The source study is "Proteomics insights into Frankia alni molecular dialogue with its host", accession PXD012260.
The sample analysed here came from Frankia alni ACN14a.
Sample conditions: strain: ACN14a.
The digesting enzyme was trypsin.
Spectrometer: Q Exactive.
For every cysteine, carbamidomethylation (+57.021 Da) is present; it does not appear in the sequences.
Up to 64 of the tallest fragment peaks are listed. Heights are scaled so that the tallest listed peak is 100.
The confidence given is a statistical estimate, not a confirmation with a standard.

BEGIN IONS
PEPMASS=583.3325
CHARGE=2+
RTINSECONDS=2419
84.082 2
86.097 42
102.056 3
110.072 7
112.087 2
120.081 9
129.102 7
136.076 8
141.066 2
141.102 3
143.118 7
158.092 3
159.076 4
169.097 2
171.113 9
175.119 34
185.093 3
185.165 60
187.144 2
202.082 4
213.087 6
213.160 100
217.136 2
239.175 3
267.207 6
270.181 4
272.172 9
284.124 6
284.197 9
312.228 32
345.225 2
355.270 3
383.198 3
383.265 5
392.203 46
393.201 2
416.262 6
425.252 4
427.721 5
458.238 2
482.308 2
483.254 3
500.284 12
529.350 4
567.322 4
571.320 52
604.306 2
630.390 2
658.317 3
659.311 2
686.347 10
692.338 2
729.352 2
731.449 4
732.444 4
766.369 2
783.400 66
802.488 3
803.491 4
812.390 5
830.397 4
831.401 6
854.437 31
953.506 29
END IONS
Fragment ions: 86.10 [Imm-L/I], 112.09 [Imm-R-NH3], 141.10 [AP-CO internal], 143.12 [VA-CO internal], 158.09 [y1-NH3], 169.10 [AP internal], 171.11 [VA internal], 175.12 [y1], 185.09 [PD-CO internal], 185.17 [a2], 213.09 [PD internal], 213.16 [b2], 284.12 [APD internal], 284.20 [LVA internal], 312.23 [b3], 355.27 [a4], 383.20 [y7-H2O²⁺], 383.27 [b4], 392.20 [y7²⁺], 427.72 [y8²⁺], 483.25 [y4-NH3], 500.28 [y4], 571.32 [y5], 686.35 [y6], 766.37 [y7-NH3], 783.40 [y7], 854.44 [y8], 953.51 [y9]
Likeliest peptide: VLVAPDAPLDR
ID confidence: 99%
PTMs: none | Formula: C52H88N14O16 | Calculated mass: 1164.6503 Da | Precursor mass error: +0.1 ppm | Intensity explained: 80% | Bonds covered: 7 of 10 | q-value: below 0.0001 | Observed mass: 1164.650 Da